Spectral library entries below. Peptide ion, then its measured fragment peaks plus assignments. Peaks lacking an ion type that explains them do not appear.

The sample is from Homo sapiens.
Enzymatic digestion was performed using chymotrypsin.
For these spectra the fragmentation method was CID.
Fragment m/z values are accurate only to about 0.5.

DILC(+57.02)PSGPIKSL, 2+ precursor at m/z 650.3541
201.18 16 a2 or y2-H2O
229.11 17 b2
342.22 22 b3
347.24 28 y3
479.90 17 y9^2+
502.25 32 b4
536.47 75 y10^2+
557.32 12 y5
584.91 55 b11^2+
614.33 23 y6
641.53 100 precursor-H2O^2+
686.34 12 b6
798.48 91 y8
799.45 30 y8 isotope
953.46 48 b9
954.45 17 b9 isotope
958.48 81 y9
959.41 23 y9 isotope
1071.58 19 y10
1081.56 32 b10
1082.52 13 b10 isotope
Estimated probability: 99%

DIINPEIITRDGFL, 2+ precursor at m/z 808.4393
607.46 18 y5
637.80 20 y11^2+
694.48 36 y12^2+
708.41 41 y6
709.49 18 y6 isotope
742.99 87 b13^2+
799.48 27 precursor-H2O^2+
821.47 29 y7
908.61 24 b8
934.52 26 y8
1160.62 100 y10
1161.62 38 y10 isotope
1165.76 29 b10
1274.72 16 y11
Estimated probability: 99%

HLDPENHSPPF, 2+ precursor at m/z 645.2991
251.19 24 b2
263.20 26 y2
348.20 15 b3-H2O
360.24 80 y3
361.21 25 y3 isotope
366.19 24 b3
514.41 22 b9^2+
636.59 96 precursor-H2O^2+
843.41 16 b7
912.39 19 b8-H2O
913.41 20 b8-NH3
924.44 43 y8
930.42 100 b8
931.43 73 b8 isotope
1039.51 32 y9
1040.47 23 y9 isotope
Estimated probability: 99%

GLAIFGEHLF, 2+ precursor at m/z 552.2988
242.11 23 b3
327.26 17 a4
355.30 32 b4
413.22 7 b8^2+
416.25 9 y3
467.38 13 y8^2+
474.25 7 a5
502.35 27 b5
531.31 10 a6
542.31 7 b6-NH3
543.42 60 precursor-H2O^2+
545.24 7 y4
602.29 33 y5
603.35 10 y5 isotope
688.36 7 b7
749.32 100 y6
750.42 19 y6 isotope
825.33 8 b8
862.39 22 y7
933.43 21 y8
934.45 8 y8 isotope
938.50 26 b9
939.32 7 b9 isotope
Estimated probability: 99%